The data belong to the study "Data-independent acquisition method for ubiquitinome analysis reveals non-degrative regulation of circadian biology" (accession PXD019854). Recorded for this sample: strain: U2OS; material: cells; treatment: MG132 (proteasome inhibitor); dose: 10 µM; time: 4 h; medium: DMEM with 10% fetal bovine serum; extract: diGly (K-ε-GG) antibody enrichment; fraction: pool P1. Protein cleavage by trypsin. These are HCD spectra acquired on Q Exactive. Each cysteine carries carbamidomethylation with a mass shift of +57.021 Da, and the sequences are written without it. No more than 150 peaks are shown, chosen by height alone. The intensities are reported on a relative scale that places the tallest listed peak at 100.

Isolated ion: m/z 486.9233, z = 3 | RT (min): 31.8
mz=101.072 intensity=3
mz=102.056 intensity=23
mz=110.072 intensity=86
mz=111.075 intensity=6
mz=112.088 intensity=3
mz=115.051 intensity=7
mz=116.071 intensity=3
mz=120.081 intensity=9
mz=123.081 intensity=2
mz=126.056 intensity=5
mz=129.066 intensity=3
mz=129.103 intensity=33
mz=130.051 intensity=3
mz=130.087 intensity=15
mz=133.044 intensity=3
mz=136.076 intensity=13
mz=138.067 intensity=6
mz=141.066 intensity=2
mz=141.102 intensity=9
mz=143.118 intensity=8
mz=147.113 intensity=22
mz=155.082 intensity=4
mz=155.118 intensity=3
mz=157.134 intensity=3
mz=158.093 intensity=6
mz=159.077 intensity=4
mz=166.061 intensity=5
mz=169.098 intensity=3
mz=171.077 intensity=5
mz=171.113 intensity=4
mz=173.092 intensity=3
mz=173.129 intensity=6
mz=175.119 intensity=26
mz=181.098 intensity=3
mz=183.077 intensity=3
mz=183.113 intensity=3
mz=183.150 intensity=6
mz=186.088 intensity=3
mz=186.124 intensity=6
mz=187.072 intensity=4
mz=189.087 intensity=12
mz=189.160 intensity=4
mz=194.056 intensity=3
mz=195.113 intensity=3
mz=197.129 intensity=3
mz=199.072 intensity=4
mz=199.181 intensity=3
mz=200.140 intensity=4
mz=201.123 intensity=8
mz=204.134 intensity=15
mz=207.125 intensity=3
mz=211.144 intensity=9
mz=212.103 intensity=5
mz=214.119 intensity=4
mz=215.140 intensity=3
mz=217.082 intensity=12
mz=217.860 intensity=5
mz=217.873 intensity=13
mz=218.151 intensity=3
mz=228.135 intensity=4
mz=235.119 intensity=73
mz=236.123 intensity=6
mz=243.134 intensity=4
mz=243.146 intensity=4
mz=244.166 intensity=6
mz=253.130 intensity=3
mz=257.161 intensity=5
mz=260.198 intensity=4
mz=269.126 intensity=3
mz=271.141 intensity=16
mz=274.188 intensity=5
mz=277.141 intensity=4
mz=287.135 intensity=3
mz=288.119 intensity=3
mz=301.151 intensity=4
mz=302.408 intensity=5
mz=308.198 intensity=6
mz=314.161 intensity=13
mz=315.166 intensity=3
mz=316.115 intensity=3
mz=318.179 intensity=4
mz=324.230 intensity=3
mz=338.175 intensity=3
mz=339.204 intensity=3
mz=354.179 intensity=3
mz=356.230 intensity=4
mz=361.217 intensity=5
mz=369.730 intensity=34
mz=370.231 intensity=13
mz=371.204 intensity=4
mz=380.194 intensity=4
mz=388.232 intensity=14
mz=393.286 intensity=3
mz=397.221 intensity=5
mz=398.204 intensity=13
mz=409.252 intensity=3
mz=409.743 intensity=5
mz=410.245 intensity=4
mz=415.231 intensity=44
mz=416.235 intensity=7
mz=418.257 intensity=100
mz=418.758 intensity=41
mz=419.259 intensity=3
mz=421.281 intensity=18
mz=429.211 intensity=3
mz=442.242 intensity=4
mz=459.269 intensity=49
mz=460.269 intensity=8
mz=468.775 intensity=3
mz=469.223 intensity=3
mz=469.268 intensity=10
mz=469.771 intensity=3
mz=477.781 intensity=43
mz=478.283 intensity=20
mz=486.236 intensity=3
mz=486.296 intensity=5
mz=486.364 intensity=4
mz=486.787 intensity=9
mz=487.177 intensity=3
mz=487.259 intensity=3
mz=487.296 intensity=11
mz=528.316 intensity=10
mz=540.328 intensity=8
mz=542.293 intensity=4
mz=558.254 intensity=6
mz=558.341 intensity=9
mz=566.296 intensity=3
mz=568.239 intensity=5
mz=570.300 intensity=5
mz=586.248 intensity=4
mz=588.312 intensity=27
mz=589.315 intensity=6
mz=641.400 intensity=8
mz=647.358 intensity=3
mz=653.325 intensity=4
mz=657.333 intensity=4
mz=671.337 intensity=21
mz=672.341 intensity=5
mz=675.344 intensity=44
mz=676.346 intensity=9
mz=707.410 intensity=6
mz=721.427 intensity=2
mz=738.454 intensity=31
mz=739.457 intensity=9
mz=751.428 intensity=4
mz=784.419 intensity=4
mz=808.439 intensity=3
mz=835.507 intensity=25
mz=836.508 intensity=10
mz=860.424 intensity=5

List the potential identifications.
IK[GG]GEELSEANVR (0.99)

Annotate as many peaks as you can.
mz,ion
175.12,y1
274.19,y2
388.23,y3
459.27,y4
588.31,y5
675.34,y6
338.18,y6^2
356.23,b2
542.29,b4
671.34,b5
784.42,b6
158.09,y1-17
257.16,y2-17
371.20,y3-17
442.24,y4-17
570.30,y5-18
657.33,y6-18
339.20,b2-17
653.33,b5-18
102.06,imm(E)
112.09,imm(R-17)
460.27,y4 iso1
589.32,y5 iso1
672.34,b5 iso1
676.35,y6 iso1
Likely also present: HPPLLPNGK, charge 2, m/z 486.79; its peaks: y1 147.11, y2 204.13, b2 235.12, y3 318.18, y4 415.23, y5 528.32, b5 558.34, y6 641.40, y7 738.45, y8 835.51